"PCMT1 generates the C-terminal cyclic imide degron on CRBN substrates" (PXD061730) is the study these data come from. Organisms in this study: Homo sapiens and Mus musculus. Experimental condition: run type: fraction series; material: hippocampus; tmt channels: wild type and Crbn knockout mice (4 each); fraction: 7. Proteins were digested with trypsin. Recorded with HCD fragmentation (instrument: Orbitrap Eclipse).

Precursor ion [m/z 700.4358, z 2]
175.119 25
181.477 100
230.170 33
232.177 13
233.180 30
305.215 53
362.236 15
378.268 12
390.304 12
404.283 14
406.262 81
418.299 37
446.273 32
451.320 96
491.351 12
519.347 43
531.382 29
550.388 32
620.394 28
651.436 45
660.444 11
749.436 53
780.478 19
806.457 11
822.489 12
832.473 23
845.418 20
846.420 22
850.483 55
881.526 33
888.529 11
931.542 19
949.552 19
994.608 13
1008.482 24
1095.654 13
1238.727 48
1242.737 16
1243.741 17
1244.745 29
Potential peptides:
1. (tmtpro)-TITETVK(tmtpro): near certain, 99%
PTMs: a TMTpro tag on the N-terminus and a TMTpro tag on K7
Calculated monoisotopic mass: 1398.8579 Da
Error: -0.6 ppm
Matched intensity: 53%
Bond coverage: 6 of 6
Protein: Phospholipid-transporting ATPase ABCA3 (Abca3, Q8R420)
Organism: Mus musculus
Precursor neutral mass: 1398.857 Da
Ion assignments: 451.32 y1+; 550.39 y2+; 651.44 y3+; 780.48 y4+; 881.53 y5+; 994.61 y6+; 406.26 b1+; 519.35 b2+; 620.39 b3+; 749.44 b4+; 850.48 b5+; 949.55 b6+; 832.47 b5-H2O+; 931.54 b6-H2O+; 378.27 a1+; 491.35 a2+; 822.49 a5+; 305.22 intact tag